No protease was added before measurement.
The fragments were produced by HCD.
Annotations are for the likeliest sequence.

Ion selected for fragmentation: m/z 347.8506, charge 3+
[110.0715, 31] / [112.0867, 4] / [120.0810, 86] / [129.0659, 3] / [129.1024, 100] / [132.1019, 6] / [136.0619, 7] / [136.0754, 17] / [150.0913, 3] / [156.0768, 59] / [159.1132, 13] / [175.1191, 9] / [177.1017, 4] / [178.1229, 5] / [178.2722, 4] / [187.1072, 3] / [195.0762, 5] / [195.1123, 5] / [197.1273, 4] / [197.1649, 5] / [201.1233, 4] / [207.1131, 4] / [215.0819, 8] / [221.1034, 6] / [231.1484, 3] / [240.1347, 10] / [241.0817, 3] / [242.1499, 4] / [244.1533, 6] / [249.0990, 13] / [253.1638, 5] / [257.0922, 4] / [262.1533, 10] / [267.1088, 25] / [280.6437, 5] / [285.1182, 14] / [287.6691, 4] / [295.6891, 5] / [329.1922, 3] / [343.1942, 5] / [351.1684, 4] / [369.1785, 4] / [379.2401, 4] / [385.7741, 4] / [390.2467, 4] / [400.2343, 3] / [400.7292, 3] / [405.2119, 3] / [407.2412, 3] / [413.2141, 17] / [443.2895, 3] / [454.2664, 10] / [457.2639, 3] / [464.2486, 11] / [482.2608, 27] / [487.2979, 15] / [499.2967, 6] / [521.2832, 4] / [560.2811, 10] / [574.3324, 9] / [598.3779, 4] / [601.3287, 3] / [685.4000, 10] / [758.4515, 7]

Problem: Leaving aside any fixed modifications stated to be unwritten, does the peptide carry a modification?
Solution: Yes. Modification list: cyclisation to pyroglutamate on the N-terminus.

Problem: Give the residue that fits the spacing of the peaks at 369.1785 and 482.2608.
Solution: The residue mass of leucine or isoleucine (L/I) is 113.0841, which matches the gap of 113.0823.

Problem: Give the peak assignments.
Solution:
| m/z | ion |
|---|---|
| 156.08 | y1 +H |
| 285.12 | y2 +E |
| 413.21 | y3 +K |
| 207.11 | y3^2 |
| 560.28 | y4 +F |
| 280.64 | y4^2 |
| 241.08 | b2 +(pyro)-QE |
| 369.18 | b3 +K |
| 482.26 | b4 +L |
| 267.11 | y2-H2O |
| 351.17 | b3-H2O |
| 464.25 | b4-H2O |
| 454.27 | a4 |
| 405.21 | internal FKE |
| 110.07 | imm. H |
| 120.08 | imm. F |

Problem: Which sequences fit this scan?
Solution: (pyro)-QEKLFKEH, confident

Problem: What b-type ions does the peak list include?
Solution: b2, b3 and b4.